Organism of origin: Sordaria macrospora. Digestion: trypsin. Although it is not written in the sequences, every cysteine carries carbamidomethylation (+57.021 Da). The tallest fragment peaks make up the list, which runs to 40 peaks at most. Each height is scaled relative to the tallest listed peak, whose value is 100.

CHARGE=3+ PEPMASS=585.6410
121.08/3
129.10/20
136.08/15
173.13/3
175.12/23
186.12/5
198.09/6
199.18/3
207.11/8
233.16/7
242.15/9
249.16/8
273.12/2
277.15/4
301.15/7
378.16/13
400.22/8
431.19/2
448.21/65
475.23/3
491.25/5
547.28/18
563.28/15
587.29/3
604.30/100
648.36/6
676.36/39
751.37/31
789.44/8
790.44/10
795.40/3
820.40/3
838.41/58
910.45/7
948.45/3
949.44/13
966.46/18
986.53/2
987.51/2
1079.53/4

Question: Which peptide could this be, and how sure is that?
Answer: GKDVYIIQSFGVGTDR
Confidence: very high, 99%

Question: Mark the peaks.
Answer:
604.30 → y6
448.21 → y4
838.41 → y8
676.36 → b6
751.37 → y7
175.12 → y1
966.46 → y9
547.28 → y5
563.28 → b5
136.08 → immonium Y
949.44 → y9-NH3
378.16 → int. DVY
242.15 → int. IQ
789.44 → b7
400.22 → b4
249.16 → int. YI-CO
301.15 → b3
186.12 → b2
491.25 → int. DVYI
277.15 → int. YI
948.45 → y9-H2O
820.40 → y8-H2O
431.19 → y4-NH3
987.51 → b9-NH3
273.12 → y2-NH3
986.53 → b9-H2O

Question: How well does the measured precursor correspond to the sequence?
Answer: theoretical_mz=585.6406; error=+0.7 ppm.

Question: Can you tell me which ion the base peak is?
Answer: Ion y6 is the peak at m/z 604.30: the last 6 residues (GVGTDR), charge 1+.